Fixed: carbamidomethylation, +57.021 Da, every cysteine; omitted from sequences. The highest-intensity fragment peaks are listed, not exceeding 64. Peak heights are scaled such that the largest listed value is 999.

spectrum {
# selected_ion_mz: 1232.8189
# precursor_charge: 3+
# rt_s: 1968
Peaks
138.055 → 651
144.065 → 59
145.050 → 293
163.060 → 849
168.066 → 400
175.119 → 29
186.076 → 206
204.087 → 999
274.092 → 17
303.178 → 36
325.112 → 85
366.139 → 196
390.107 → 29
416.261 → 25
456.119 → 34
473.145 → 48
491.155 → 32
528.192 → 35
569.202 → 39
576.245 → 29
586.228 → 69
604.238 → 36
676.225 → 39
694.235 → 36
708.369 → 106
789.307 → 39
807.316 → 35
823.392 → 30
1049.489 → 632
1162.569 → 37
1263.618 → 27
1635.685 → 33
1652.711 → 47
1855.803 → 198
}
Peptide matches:
  CNDTIPEDYEIQR, glycosylated (about 2044 Da of glycan, composition uncertain) [strong, 90%]
Annotated peaks:
138.055: HexNAc fragment oxonium
144.065: HexNAc fragment oxonium
168.066: HexNAc-2H2O oxonium
175.119: y1
186.076: HexNAc-H2O oxonium
204.087: HexNAc oxonium
274.092: NeuAc-H2O oxonium
303.178: y2
366.139: HexHexNAc oxonium
390.107: b3
416.261: y3
473.145: b4-18
491.155: b4
528.192: Hex2HexNAc oxonium
576.245: a5
586.228: b5-18
604.238: b5
708.369: y5
823.392: y6
1049.489: y8
1162.569: y9
1263.618: y10
1652.711: Y0
1855.803: Y1

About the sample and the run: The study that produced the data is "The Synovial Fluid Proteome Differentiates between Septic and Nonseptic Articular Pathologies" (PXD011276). Sample origin: Equus caballus. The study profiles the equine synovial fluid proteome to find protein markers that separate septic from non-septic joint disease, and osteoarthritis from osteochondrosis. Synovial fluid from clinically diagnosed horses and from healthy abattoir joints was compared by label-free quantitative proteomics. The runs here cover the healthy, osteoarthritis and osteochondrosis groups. Experimental condition: material: synovial fluid; health: osteochondrosis; extract: ProteoMiner low-abundance protein enrichment, on-bead tryptic digest. The proteins had been digested by trypsin. Instrument: Q Exactive.